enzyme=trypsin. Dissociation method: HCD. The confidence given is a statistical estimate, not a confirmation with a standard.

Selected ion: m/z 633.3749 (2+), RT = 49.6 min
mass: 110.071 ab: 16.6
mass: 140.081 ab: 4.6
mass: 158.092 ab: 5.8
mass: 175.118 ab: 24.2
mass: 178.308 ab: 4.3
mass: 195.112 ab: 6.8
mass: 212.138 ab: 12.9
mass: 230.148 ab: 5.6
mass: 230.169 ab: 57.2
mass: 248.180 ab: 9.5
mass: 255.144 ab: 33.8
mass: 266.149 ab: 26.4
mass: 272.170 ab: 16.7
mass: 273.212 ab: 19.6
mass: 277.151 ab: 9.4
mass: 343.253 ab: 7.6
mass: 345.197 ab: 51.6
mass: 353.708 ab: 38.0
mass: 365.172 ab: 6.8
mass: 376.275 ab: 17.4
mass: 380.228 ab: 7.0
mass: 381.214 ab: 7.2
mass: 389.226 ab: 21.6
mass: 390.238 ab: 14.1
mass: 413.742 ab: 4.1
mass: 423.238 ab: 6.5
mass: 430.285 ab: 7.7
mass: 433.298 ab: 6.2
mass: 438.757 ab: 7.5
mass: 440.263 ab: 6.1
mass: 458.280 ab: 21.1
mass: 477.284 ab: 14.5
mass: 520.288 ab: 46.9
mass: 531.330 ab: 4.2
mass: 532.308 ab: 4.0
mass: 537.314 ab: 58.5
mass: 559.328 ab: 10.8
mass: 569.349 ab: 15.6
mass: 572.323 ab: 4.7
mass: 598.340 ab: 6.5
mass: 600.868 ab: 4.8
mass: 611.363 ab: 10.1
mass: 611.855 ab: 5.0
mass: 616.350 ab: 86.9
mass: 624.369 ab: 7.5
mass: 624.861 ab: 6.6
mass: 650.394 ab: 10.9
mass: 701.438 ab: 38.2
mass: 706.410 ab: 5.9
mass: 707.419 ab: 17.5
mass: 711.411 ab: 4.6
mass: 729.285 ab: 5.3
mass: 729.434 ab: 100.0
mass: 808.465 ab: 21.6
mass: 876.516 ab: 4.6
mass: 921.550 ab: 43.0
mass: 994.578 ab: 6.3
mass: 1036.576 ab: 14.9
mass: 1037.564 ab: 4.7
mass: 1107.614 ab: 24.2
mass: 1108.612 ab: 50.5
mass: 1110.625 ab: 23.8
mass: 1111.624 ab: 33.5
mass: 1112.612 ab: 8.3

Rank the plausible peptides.
1. (tmt)-DLTGIPPAPR [0.99]

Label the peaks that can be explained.
y1-NH3 158.092
y1 175.118
internal-PP 195.112
cleaved tag 230.169
y2-NH3 255.144
internal-PPA 266.149
y2 272.170
b1 345.197
y4-NH3 423.238
a2 430.285
y4 440.263
b2 458.280
y5-NH3 520.288
a3 531.330
y5 537.314
b3 559.328
b4-H2O 598.340
b4 616.350
precursor-H2O^2 624.369
precursor-NH3^2 624.861
y6 650.394
a5 701.438
y7 707.419
b5 729.434
y8 808.465
y9 921.550
b8 994.578

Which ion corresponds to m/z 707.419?
The ion at m/z 707.419 is y7, corresponding to the last 7 residues (GIPPAPR), charge 1+.

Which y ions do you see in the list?
y1, y2, y4, y5, y6, y7, y8 and y9.

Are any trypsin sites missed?
None were missed.